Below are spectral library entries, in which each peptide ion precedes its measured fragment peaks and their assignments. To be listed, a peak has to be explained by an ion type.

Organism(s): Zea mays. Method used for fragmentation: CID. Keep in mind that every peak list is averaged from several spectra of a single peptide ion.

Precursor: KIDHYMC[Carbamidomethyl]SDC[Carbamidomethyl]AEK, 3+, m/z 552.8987
869.302[1.00] <y7>
547.216[0.86] <p-NH3+++>
709.269[0.79] <y6>
494.267[0.51] <b4>
764.786[0.38] <y12++>
1000.337[0.38] <y8>
708.247[0.32] <y11++>
650.733[0.27] <y10++>
1001.356[0.26] <y8 M+1>
657.322[0.24] <b5>
507.211[0.22] <y4>
1163.399[0.18] <y9>
575.732[0.16] <b9++>
852.279[0.16] <y7-NH3>
622.243[0.13] <y5>
788.364[0.11] <b6>
771.337[0.11] <b6-NH3>
948.390[0.10] <b7>
474.705[0.08] <b7++>
1133.431[0.06] <b9-NH3>
982.334[0.06] <y8-H2O>
Match probability: 99%

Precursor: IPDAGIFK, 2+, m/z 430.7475
747.395[1.00] <y7>
535.317[0.31] <y5>
650.339[0.29] <y6>
374.200[0.26] <y7++>
294.172[0.17] <y2>
426.231[0.14] <a5>
284.125[0.08] <int. PDA>
407.263[0.06] <y3>
454.219[0.06] <b5>
427.228[0.05] <a5 M+1>
567.304[0.04] <b6>
601.285[0.03] <int. PDAGIF>
Match probability: 99%

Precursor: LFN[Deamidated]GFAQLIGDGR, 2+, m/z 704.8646
829.440[1.00] <y8>
758.405[0.66] <y7>
1033.522[0.58] <y10>
1148.549[0.58] <y11>
404.185[0.57] <y4>
517.262[0.47] <y5>
552.273[0.37] <a5>
976.507[0.36] <y9>
651.303[0.23] <b6>
779.360[0.20] <b7>
892.444[0.17] <b8>
232.135[0.14] <y2>
433.203[0.12] <b4>
376.179[0.11] <b3>
741.376[0.11] <y7-NH3>
648.311[0.11] <y12++>
695.844[0.10] <p-H2O++>
391.156[0.10] <int. N[Deamidated]GFA>
580.266[0.10] <b5>
623.304[0.09] <a6>
347.165[0.09] <y3>
633.298[0.09] <b6-H2O>
Match probability: 99%